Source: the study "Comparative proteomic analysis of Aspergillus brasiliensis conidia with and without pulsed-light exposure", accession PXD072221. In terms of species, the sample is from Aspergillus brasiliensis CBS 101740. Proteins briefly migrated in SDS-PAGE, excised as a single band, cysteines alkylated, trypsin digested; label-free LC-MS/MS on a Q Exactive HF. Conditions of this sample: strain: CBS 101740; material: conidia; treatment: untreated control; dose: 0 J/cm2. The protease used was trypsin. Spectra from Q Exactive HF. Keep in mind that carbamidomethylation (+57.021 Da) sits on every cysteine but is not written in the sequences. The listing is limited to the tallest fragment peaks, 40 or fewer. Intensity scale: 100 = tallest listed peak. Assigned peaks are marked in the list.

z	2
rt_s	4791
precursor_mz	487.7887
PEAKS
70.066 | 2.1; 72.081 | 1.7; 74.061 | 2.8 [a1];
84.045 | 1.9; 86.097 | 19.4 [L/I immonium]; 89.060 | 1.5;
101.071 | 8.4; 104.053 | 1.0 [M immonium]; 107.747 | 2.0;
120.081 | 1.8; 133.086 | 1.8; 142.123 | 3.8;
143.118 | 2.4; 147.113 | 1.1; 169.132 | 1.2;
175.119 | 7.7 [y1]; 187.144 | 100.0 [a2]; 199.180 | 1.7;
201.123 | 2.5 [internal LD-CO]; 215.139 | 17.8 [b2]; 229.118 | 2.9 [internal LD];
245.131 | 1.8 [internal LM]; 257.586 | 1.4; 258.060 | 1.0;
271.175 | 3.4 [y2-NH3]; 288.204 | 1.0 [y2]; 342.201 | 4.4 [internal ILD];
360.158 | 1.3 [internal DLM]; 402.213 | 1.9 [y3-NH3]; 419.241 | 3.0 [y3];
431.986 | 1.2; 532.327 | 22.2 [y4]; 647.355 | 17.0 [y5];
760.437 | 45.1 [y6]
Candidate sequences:
1) TILDLMLR: 99%
Modifications: none | Elemental formula: C43H79N11O12S | Monoisotopic mass: 973.5630 Da | Intensity explained: 88% | Source protein: ATP citrate synthase (ASPBRDRAFT_113999, A0A1L9V0K1) | Residues: 374-381 | Precursor neutral mass: 973.563 Da